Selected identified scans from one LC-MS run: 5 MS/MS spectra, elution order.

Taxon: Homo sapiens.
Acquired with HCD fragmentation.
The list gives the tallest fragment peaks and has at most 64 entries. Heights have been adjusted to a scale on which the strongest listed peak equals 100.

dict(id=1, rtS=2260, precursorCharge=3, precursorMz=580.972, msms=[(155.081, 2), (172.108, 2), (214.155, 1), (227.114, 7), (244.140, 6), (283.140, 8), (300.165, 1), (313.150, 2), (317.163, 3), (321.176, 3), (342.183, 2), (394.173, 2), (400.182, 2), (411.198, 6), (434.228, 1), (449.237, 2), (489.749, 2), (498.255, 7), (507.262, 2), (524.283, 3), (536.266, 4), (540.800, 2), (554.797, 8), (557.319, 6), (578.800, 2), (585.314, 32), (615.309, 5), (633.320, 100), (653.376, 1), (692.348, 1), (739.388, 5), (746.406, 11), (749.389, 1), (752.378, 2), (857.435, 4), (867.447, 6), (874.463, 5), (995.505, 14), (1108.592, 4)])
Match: SRPPFPGQQIPSQSSK (almost certain, 99%)
Observed mass: 1739.894 Da
Stretches of unproven order: S1-R2, P3-F5, P6-G7, S14-K16
Fragment matches: 633.320 y6; 585.314 b5; 995.505 b9; 746.406 y7; 554.797 b10 2+; 283.140 internal PGQ; 498.255 b9 2+; 227.114 b2-NH3; 244.140 b2; 557.319 a5; 411.198 internal PGQQ; 867.447 b8; 615.309 y6-H2O; 739.388 b7; 874.463 y8; 857.435 y8-NH3; 536.266 y5; 1108.592 b10; 317.163 y6 2+; 524.283 internal PGQQI; 321.176 y3; 400.182 internal PSQS; 489.749 b9-NH3 2+; 313.150 internal PSQ; 155.081 internal PG; 449.237 y4; 578.800 y11 2+; 342.183 internal PPF; 749.389 y14 2+; 434.228 b8 2+; 692.348 y13-NH3 2+

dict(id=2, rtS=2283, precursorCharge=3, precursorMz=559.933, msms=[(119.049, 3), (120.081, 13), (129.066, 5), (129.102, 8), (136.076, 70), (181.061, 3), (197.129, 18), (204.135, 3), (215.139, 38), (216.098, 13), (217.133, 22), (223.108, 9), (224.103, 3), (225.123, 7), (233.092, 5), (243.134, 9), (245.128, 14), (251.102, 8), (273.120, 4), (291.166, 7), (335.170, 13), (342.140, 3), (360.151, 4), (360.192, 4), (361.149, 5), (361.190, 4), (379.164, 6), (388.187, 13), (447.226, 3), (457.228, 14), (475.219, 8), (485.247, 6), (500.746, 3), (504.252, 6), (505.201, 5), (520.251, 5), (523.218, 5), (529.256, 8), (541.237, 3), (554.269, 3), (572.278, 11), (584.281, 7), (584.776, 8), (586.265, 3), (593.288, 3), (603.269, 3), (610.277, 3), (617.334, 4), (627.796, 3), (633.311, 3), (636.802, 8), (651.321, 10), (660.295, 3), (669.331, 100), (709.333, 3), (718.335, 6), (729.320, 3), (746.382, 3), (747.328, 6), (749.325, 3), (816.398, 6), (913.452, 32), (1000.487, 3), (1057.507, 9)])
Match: Q[Deamidated]IYSQGSPFPSGHSGK (almost certain, 99%)
Observed mass: 1676.777 Da
Stretches of unproven order: Q1-I2, G12-H13, G15-K16
Fragment matches: 669.331 y7; 136.076 imm Y; 215.139 a2; 913.452 y9; 217.133 internal PF-CO; 245.128 internal PF; 457.228 y9 2+; 335.170 y7 2+; 120.081 imm F; 216.098 internal SQ; 388.187 b3-H2O; 572.278 y6; 651.321 y7-H2O; 223.108 internal YS-CO; 1057.507 y11; 243.134 b2; 475.219 b4-H2O; 251.102 internal YS; 584.776 y12-NH3 2+; 129.102 y1-H2O; 529.256 y11 2+; 636.802 y13 2+; 225.123 b2-H2O; 291.166 y3; 584.281 y12-H2O 2+; 718.335 y14 2+; 816.398 y8; 379.164 internal YSQ; 485.247 y5; 747.328 b7-H2O; 520.251 y11-H2O 2+; 233.092 internal YS-H2O; 361.149 internal YSQ-H2O; 360.151 internal SQGS; 273.120 internal SQG; 729.320 b14-NH3 2+; 1000.487 y10; 709.333 y14-H2O 2+; 660.295 b6-H2O; 500.746 y10 2+; 204.135 y2; 627.796 y13-H2O 2+; 593.288 y12 2+

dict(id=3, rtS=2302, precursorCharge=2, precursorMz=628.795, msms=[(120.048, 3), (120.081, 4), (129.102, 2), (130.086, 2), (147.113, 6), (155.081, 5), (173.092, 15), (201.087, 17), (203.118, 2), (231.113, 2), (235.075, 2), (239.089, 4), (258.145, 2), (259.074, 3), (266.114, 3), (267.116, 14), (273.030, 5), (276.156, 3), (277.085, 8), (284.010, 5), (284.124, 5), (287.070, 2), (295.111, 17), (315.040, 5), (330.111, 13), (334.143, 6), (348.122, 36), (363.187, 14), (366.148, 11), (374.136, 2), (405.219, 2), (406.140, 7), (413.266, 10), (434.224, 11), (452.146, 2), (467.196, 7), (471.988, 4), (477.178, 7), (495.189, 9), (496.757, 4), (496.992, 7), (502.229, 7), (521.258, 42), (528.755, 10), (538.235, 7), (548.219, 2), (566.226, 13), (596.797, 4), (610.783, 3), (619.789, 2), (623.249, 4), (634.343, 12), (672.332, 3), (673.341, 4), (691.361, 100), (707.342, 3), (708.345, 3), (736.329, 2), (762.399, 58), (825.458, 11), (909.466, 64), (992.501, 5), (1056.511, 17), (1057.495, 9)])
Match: AEM[Oxidation]FAGISASEK (almost certain, 99%)
Observed mass: 1255.575 Da
Stretches of unproven order: A1-E2
Fragment matches: 691.361 y7; 909.466 y9; 762.399 y8; 521.258 y5; 348.122 b3; 295.111 internal M[Oxidation]F; 1056.511 y10; 201.087 b2; 173.092 a2; 267.116 internal M[Oxidation]F-CO; 363.187 y3; 330.111 b3-H2O; 566.226 b5; 634.343 y6; 366.148 internal M[Oxidation]FA; 434.224 y4; 528.755 y10 2+; 495.189 b4; 277.085 internal EM[Oxidation]; 477.178 b4-H2O; 502.229 b5-CH4SO; 467.196 a4; 538.235 a5; 147.113 y1; 284.124 b3-CH4SO; 992.501 y10-CH4SO; 496.757 y10-CH4SO 2+; 596.797 precursor-CH4SO 2+; 623.249 b6; 120.081 imm F; 259.074 internal EM[Oxidation]-H2O; 672.332 b7-CH4SO; 276.156 y2; 130.086 y1-NH3; 129.102 y1-H2O; 258.145 y2-H2O; 619.789 precursor-H2O 2+; 736.329 b7; 548.219 b5-H2O

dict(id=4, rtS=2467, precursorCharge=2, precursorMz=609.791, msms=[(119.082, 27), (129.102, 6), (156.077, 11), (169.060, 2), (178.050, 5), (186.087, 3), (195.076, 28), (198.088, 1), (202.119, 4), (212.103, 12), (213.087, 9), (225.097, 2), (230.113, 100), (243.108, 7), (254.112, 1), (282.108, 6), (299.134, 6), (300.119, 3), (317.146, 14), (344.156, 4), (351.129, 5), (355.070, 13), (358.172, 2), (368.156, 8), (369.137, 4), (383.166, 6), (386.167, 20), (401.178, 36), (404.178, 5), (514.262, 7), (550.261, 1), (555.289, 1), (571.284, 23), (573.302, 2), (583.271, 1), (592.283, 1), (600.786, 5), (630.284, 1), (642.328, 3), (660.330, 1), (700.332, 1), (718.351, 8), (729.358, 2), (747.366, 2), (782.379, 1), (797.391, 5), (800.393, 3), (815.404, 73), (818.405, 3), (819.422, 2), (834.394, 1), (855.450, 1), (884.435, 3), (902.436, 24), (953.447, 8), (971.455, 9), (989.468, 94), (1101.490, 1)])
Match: TQSSPFGIGTSH (almost certain, 99%)
Observed mass: 1217.567 Da
Stretches of unproven order: T1-Q2
Fragment matches: 230.113 b2; 989.468 y10; 815.404 y8; 401.178 y4; 902.436 y9; 571.284 y6; 386.167 b4-H2O; 317.146 b3; 212.103 b2-H2O; 156.077 y1; 971.455 y10-H2O; 213.087 b2-NH3; 718.351 y7; 243.108 y2; 514.262 y5; 299.134 b3-H2O; 383.166 y4-H2O; 404.178 b4; 600.786 precursor-H2O 2+; 797.391 y8-H2O; 344.156 y3; 202.119 a2; 800.393 b8-H2O; 300.119 b3-NH3; 818.405 b8; 225.097 y2-H2O; 573.302 internal PFGIGT; 630.284 b6-H2O; 550.261 y11-H2O 2+

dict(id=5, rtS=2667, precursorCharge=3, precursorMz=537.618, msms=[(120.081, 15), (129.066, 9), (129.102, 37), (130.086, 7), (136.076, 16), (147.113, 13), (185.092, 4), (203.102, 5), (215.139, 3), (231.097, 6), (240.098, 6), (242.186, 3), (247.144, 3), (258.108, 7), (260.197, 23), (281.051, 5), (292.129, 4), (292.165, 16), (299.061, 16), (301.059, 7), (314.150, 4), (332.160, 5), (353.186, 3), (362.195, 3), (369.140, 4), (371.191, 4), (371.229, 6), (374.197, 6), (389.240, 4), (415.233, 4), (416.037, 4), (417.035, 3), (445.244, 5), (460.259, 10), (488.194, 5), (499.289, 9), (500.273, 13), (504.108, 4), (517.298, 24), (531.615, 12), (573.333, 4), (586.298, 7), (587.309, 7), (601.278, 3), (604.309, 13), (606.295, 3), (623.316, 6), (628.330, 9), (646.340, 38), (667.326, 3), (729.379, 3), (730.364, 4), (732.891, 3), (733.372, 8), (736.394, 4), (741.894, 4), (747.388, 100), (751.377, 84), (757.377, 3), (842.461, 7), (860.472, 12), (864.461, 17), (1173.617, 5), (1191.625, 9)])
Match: GAYKPSFLTEQELK (almost certain, 99%)
Observed mass: 1609.832 Da
Stretches of unproven order: G1-A2, P5-S6
Fragment matches: 747.388 y6; 751.377 b7; 646.340 y5; 129.102 y1-H2O; 517.298 y4; 260.197 y2; 864.461 b8; 136.076 imm Y; 292.165 internal YK; 120.081 imm F; 147.113 y1; 604.309 b6; 500.273 y4-NH3; 531.615 precursor-H2O 3+; 860.472 y7; 460.259 internal AYKP; 499.289 y4-H2O; 129.066 b2; 1191.625 y10; 628.330 y5-H2O; 733.372 b7-H2O; 586.298 b6-H2O; 130.086 y1-NH3; 258.108 internal EQ; 587.309 y10-H2O 2+; 842.461 y7-H2O; 231.097 internal TE; 374.197 y6 2+; 240.098 internal EQ-H2O; 371.229 y3-H2O; 332.160 internal PSF; 1173.617 y10-H2O; 203.102 internal TE-CO; 445.244 internal PSFL; 292.129 b3; 389.240 y3; 314.150 internal PSF-H2O; 730.364 y6-NH3; 741.894 y12 2+; 185.092 internal PS; 371.191 internal QEL; 215.139 internal LT; 729.379 y6-H2O; 667.326 b12-H2O 2+; 242.186 y2-H2O; 732.891 y12-H2O 2+